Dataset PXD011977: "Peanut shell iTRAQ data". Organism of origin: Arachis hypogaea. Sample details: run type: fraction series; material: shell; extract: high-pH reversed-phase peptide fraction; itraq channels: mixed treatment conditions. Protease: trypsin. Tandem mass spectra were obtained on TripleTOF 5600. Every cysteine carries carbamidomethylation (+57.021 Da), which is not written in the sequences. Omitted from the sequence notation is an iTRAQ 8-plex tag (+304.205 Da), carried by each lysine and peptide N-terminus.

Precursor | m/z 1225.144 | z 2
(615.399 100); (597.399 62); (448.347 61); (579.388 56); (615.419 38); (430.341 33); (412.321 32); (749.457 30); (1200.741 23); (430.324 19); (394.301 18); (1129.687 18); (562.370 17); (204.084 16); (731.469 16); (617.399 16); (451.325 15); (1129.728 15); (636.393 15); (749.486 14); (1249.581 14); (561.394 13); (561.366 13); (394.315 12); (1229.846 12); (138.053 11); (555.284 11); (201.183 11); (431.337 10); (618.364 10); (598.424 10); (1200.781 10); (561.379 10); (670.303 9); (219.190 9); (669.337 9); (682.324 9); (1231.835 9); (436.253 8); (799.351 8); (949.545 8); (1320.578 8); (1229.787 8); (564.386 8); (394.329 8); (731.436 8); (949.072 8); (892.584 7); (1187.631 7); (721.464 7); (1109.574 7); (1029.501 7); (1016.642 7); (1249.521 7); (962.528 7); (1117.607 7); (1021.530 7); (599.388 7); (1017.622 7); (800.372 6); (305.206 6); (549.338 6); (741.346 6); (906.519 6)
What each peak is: b(1) = 436.25, b(2) = 549.34, b(3)-H2O = 618.36, a(4) = 721.46, b(4)-H2O = 731.44, b(4) = 749.46, b(8) = 1129.69, b(9) = 1200.74, y(11) = 1249.52, y(12) = 1320.58
Leading candidate: MLSIPGLIAPSELQDEMVDS
Confidence: high
PTMs: only the fixed ones | Chemical formula: C99[13C]7H177N24[15N]O36S2 | Intensity explained: 13% | Bond coverage: 5 of 19 | Protein match: methionine--tRNA ligase (Ahy_A03g016141, A0A445E2D4) | Protein positions: 1990-2009 | Taxon: Arachis hypogaea | Residues whose order the peaks leave open: S3-I4, P5-I8, P10-S20